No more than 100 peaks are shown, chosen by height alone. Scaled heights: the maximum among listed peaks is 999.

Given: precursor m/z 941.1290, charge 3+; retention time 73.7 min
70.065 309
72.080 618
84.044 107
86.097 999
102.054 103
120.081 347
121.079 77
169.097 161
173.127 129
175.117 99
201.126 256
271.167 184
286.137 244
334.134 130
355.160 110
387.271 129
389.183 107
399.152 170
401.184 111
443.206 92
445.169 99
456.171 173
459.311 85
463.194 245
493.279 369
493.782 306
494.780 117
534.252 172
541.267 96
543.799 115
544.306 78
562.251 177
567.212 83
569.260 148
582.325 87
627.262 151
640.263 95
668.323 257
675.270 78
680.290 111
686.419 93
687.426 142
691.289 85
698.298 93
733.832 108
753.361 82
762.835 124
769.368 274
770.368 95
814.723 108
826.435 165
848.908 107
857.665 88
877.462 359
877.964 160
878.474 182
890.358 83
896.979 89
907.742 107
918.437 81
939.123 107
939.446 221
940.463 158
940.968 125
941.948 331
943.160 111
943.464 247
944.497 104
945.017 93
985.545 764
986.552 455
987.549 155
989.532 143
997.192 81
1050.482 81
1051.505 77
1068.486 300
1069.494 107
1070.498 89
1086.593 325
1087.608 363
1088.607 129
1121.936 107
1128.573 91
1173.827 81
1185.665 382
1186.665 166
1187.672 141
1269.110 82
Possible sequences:
- EGFEVTYLEPGEDGIVTPAMVEAVLR (confidence 90%)
Modified residues: none
Monoisotopic mass: 2820.3892 Da
Error: -8.5 ppm
Matched intensity: 59%
Taxon: Pseudomonas putida
Order taken from the database: E1-F3, E4-V5, T6-L8, P10-I15, P18-M20, V21-A23, V24-L25
Peaks accounted for: immonium P 70.065; immonium V 72.080; immonium E-18 84.044; immonium L/I 86.097; a1 102.054; immonium F 120.081; internal PA 169.097; y1 175.117; internal DGI 286.137; b3 334.134; y3 387.271; internal PGED 399.152; internal TPAM 401.184; b4-18 445.169; internal PGEDG 456.171; y9^2 493.279; y9^2 iso1 493.782; a5 534.252; y10^2 543.799; y10^2 iso1 544.306; b5 562.251; internal PGEDGI 569.260; y6 686.419; y17^2 877.462; y17^2 iso1 877.964; y17^2 iso2 878.474; b8 939.446; y9 985.545; y9 iso1 986.552; y9 iso2 987.549; y19-18^2 989.532; b9-18 1050.482; b9 1068.486; b9 iso1 1069.494; b9 iso2 1070.498; y10 1086.593; y11 1185.665; y11 iso1 1186.665; y11 iso2 1187.672

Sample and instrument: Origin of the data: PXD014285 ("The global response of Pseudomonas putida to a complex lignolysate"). Sample origin: Pseudomonas putida KT2440. The digestion used trypsin. The instrument in this experiment was 6550 iFunnel Q-TOF LC/MS.